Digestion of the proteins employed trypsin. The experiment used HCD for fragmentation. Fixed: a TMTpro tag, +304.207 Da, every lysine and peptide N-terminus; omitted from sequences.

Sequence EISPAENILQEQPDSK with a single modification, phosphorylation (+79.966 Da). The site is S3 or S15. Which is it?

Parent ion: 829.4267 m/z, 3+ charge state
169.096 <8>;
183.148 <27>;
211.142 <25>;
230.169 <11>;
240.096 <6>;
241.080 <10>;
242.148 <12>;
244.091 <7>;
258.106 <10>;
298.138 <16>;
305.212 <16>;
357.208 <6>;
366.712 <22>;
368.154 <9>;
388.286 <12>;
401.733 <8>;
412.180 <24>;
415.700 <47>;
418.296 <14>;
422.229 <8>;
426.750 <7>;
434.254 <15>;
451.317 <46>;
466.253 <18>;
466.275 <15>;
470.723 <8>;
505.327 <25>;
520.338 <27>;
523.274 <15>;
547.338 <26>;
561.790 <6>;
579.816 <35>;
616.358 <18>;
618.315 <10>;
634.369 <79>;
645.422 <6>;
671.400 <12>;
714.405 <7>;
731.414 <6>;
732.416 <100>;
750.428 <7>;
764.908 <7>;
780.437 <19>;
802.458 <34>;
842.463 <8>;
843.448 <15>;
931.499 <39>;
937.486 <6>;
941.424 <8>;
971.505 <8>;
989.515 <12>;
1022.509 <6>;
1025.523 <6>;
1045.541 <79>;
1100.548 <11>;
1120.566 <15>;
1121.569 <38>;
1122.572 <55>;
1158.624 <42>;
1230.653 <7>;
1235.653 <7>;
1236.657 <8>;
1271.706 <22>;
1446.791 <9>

The modified site is S15, giving EISPAENILQEQPDS[+79.9663]K. Evidence: y_4(2+) at 415.700, b_3 at 634.369 and b_7 at 1045.541. Fits S15. Does not fit S3.

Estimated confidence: 0.99
Peak labels:
451.317: y_1 +K
618.315: y_2 +S[+79.9663]
415.700: y_4(2+) +PD
434.254: b_1 +E
547.338: b_2 +I
634.369: b_3 +S
731.414: b_4 +P
802.458: b_5 +A
931.499: b_6 +E
1045.541: b_7 +N
1158.624: b_8 +I
1271.706: b_9 +L
520.338: y_2-H3PO4
732.416: y_4-H3PO4
366.712: y_4-H3PO4(2+)
941.424: y_5-NH3
470.723: y_5-H2O(2+)
989.515: y_6-H3PO4
1230.653: y_8-H3PO4
616.358: b_3-H2O
169.096: internal PA
240.096: internal QE-H2O
242.148: internal LQ
244.091: internal EN
258.106: internal QE
298.138: internal PAE
412.180: internal PAEN
305.212: tag ion